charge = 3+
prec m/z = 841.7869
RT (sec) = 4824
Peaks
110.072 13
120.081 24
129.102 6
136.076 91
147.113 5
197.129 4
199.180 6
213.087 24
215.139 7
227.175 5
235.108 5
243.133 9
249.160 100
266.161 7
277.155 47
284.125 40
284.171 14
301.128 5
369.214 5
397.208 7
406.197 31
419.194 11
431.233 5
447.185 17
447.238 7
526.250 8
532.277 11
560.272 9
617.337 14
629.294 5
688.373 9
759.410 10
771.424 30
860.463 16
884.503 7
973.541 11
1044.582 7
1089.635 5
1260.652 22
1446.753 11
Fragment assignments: 147.113 -> y(1)+; 284.171 -> y(2)+; 447.238 -> y(3)+; 617.337 -> y(5)+; 688.373 -> y(6)+; 759.410 -> y(7)+; 860.463 -> y(8)+; 973.541 -> y(9)+; 1044.582 -> y(10)+; 129.102 -> y(1)-H2O+; 266.161 -> y(2)-H2O+; 284.125 -> PDA internal; 397.208 -> LPDA internal; 447.185 -> PDAY internal; 560.272 -> PDAYL internal; 110.072 -> immonium H; 136.076 -> immonium Y
Assignment: YVELPDAYLSVVEALTAAGIYHK with an M+1 precursor, fairly confident, 90%
Formula: C118H180N26O35
Calculated monoisotopic mass: 2521.3104 Da
Matched intensity: 42%
Cleavages seen: 9 of 22
Observed mass: 2522.339 Da (M+1 peak)
Order not fixed by the main ion series: Y1-E13, G19-I20

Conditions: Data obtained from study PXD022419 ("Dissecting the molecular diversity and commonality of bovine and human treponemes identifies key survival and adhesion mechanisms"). Recorded for this sample: material: cell pellet. Cleaved with trypsin. Source instrument: Q Exactive.